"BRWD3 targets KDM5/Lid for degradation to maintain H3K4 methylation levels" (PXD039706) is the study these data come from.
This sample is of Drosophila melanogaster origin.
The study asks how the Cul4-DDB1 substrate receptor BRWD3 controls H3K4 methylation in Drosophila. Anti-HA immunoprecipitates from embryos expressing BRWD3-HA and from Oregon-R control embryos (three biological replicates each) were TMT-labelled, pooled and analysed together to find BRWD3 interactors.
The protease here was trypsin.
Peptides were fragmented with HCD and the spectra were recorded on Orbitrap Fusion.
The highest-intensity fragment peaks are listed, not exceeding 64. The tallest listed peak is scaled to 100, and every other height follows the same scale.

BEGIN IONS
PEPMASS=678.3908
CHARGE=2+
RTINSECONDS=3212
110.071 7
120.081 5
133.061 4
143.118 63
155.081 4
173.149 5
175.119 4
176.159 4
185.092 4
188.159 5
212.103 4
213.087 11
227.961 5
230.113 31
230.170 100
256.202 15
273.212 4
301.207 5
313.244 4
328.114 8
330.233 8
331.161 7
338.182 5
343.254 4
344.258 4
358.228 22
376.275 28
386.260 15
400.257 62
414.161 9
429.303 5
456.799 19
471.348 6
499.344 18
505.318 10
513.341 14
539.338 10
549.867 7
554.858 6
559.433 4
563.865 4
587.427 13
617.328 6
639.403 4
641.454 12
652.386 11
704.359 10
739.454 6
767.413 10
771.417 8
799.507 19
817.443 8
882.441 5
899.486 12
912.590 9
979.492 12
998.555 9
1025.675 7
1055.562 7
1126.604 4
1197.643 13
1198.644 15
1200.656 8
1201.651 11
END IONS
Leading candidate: [+229.1629]-QVC[+57.0215]SLYK[+229.1629]
Posterior probability: 98%
Mods: a TMT 6/10/11-plex tag on the N-terminus, carbamidomethylation on C3 and a TMT 6/10/11-plex tag on K7; Formula: C55[13C]8H104N12[15N]2O16S; Calculated mass: 1354.7685 Da; Matched intensity: 29%; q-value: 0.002; Source protein: NADH dehydrogenase [ubiquinone] 1 beta subcomplex subunit 9 (ND-B22, Q9VJZ4); Organism: Drosophila melanogaster
Ion assignments:
* 230.17 = whole tag
* 376.28 = y1
* 358.23 = b1
* 899.49 = y5
* 539.34 = y2
* 704.36 = b4
* 998.56 = y6
* 330.23 = a1
* 817.44 = b5
* 739.45 = y4
* 617.33 = b3
* 429.30 = a2